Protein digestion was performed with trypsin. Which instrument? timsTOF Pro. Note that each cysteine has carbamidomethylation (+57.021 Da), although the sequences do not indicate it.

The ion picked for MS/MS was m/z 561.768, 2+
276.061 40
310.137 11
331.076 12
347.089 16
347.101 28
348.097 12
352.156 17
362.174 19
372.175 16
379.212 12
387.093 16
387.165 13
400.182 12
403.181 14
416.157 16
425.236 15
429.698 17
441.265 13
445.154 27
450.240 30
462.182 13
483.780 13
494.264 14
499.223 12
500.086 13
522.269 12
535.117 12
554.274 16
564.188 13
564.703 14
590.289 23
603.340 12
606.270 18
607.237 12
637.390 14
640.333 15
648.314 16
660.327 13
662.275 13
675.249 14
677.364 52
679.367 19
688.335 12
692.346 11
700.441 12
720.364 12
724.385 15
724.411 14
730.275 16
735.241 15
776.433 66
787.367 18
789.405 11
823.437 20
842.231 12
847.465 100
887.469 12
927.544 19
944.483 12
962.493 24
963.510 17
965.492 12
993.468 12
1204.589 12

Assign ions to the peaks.
b2 at 276.061, b3 at 347.101, y3-NH3 at 362.174, y4 at 450.240, y6 at 677.364, y7 at 776.433, y8 at 847.465, y9-H2O at 944.483, y9 at 962.493

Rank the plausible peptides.
CDAVNLAFGR (confident, 99%)

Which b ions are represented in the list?
b2 and b3.

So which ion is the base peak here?
It is y8 at m/z 847.465: the last 8 residues (AVNLAFGR), charge 1+.

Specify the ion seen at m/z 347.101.
The m/z 347.101 peak is b3, meaning the first 3 residues (CDA), charge 1+.

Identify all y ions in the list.
y4, y6, y7, y8 and y9.